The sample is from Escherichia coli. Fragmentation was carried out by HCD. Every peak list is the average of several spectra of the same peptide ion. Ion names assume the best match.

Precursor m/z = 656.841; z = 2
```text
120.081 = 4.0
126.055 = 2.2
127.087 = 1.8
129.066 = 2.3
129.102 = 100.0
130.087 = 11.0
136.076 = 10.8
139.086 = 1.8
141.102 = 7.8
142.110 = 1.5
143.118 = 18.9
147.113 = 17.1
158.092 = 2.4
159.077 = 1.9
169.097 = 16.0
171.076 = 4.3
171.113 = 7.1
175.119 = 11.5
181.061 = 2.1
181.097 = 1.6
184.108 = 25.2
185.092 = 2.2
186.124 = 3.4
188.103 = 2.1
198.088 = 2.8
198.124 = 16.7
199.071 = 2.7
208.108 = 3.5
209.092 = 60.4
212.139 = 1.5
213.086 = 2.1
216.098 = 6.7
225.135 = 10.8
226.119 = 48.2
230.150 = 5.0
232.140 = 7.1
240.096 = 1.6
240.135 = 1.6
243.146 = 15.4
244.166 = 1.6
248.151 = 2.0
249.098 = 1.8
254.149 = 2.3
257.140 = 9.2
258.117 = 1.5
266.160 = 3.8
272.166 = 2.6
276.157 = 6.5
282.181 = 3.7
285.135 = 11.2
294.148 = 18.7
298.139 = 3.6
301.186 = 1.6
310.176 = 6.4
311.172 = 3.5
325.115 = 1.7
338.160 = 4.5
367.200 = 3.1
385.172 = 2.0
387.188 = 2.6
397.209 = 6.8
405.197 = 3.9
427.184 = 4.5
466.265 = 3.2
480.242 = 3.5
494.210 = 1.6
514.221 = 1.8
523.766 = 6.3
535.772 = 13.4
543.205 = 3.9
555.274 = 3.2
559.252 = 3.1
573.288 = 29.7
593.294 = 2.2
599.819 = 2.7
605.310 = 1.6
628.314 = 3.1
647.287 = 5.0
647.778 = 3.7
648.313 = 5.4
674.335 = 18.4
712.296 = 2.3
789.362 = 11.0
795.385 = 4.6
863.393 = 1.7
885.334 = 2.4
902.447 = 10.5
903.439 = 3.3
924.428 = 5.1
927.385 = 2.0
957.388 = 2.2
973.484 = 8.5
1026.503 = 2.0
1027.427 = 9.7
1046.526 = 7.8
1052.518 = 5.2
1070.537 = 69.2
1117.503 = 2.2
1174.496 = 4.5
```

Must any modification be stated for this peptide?
None to report.

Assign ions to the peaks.
147.113 (y1), 276.157 (y2), 405.197 (y3), 573.288 (y5), 674.335 (y6), 789.362 (y7), 902.447 (y8), 973.484 (y9), 1070.537 (y10), 535.772 (y10²⁺), 599.819 (y11²⁺), 243.146 (b2), 129.102 (y1-H2O), 130.087 (y1-NH3), 387.188 (y3-H2O), 555.274 (y5-H2O), 1052.518 (y10-H2O), 225.135 (b2-H2O), 226.119 (b2-NH3), 311.172 (b6-H2O²⁺), 282.181 (int PAI), 298.139 (int PAE), 385.172 (int DTPA), 397.209 (int PAID), 427.184 (int PAEE), 903.439 (y8 M+1)

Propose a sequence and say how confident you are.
{"NKPAIDTPAEEK": "almost certain, 99%"}

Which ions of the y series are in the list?
y1, y2, y3, y5, y6, y7, y8, y9, y10 and y11.

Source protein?
Uncharacterized protein YfhG (yfhG, P0AD44), residues 31 to 42.

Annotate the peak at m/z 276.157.
The peak at m/z 276.157 is y2: the last 2 residues (EK), charge 1+.

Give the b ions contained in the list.
b2.